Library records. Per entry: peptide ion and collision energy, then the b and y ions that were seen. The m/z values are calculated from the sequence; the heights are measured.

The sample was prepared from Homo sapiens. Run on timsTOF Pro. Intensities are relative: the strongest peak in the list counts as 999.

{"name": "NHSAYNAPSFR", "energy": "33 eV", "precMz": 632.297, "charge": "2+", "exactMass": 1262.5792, "ions": [[339.141,919,"b3"],[506.272,989,"y4"],[577.309,949,"y5"],[687.284,849,"b6"],[691.352,739,"y6"],[854.416,569,"y7"],[925.453,719,"y8"],[1012.485,999,"y9"]]}

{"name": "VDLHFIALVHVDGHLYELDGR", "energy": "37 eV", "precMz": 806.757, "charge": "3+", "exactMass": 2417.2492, "ions": [[347.167,513,"y3"],[363.203,60,"b6++"],[455.263,833,"b8++"],[460.251,719,"y4"],[465.246,433,"b4"],[501.754,519,"y8++"],[573.327,639,"b10++"],[587.778,639,"y10++"],[589.294,766,"y5"],[612.314,573,"b5"],[622.861,559,"b11++"],[680.375,533,"b12++"],[705.842,586,"y12++"],[708.885,879,"b13++"],[725.398,460,"b6"],[752.357,146,"y6"],[755.376,606,"y13++"],[777.415,999,"b14++"],[796.435,539,"b7"],[811.918,559,"y14++"],[833.957,992,"b15++"],[847.436,706,"y15++"],[865.441,659,"y7"],[903.979,286,"y16++"],[909.519,779,"b8"],[977.513,613,"y17++"],[1002.500,773,"y8"],[1008.588,440,"b9"],[1059.522,466,"y9"],[1094.065,160,"b19++"],[1102.584,426,"y19++"],[1174.549,333,"y10"],[1273.617,420,"y11"]]}

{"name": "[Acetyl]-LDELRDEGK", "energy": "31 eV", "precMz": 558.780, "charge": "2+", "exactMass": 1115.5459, "ions": [[333.177,760,"y3"],[604.305,858,"y5"],[669.357,310,"b5"],[717.389,813,"y6"],[784.384,513,"b6"],[846.432,521,"y7"],[913.426,637,"b7"],[961.458,999,"y8"]]}

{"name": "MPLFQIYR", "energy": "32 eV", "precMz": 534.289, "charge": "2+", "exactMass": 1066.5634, "ions": [[229.101,705,"b2"],[338.182,575,"y2"],[451.266,579,"y3"],[579.325,999,"y4"],[726.393,785,"y5"],[839.477,970,"y6"],[936.530,445,"y7"]]}

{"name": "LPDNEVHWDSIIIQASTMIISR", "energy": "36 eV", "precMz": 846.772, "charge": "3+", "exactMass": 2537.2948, "ions": [[403.196,220,"b7++"],[488.319,579,"y4"],[496.235,999,"b8++"],[503.771,606,"y9++"],[553.749,786,"b9++"],[560.313,573,"y10++"],[597.265,839,"b10++"],[619.360,593,"y5"],[653.807,913,"b11++"],[668.325,386,"b6"],[710.349,240,"b12++"],[766.891,733,"b13++"],[807.439,460,"y7"],[866.439,300,"b15++"],[878.476,633,"y8"],[991.463,440,"b8"],[1006.535,60,"y9"],[1082.541,546,"b19++"],[1119.619,380,"y10"],[1164.586,846,"y20++"],[1182.599,693,"b21++"],[1306.606,453,"b11"]]}

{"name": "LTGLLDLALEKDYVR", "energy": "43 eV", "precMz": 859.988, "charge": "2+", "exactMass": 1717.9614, "ions": [[272.160,448,"b3"],[385.245,999,"b4"],[437.251,497,"y3"],[552.278,415,"y4"],[613.356,207,"b6"],[680.373,371,"y5"],[797.477,699,"b8"],[809.415,415,"y6"],[922.499,262,"y7"],[993.536,535,"y8"],[1039.603,448,"b10"],[1106.620,333,"y9"],[1221.647,393,"y10"],[1334.731,480,"y11"],[1504.837,235,"y13"]]}

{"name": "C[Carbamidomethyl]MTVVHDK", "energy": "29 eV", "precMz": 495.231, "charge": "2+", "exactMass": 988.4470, "ions": [[393.126,415,"b3"],[399.199,598,"y3"],[492.194,464,"b4"],[498.267,633,"y4"],[597.336,295,"y5"],[698.383,999,"y6"],[829.424,612,"y7"]]}

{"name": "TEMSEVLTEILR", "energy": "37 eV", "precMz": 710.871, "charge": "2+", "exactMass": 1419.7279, "ions": [[231.098,502,"b2"],[362.138,344,"b3"],[401.287,359,"y3"],[449.170,221,"b4"],[530.330,423,"y4"],[578.213,305,"b5"],[631.377,964,"y5"],[744.461,999,"y6"],[790.365,290,"b7"],[843.530,458,"y7"],[891.413,98,"b8"],[972.572,492,"y8"],[1059.604,379,"y9"],[1133.539,236,"b10"],[1190.645,625,"y10"],[1319.688,379,"y11"]]}

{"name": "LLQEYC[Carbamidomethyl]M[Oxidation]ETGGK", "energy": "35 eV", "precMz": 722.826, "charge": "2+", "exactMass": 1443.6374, "ions": [[355.234,408,"b3"],[362.203,276,"y4"],[484.277,789,"b4"],[798.312,946,"y7"],[961.375,907,"y8"],[1090.418,999,"y9"],[1218.477,855,"y10"]]}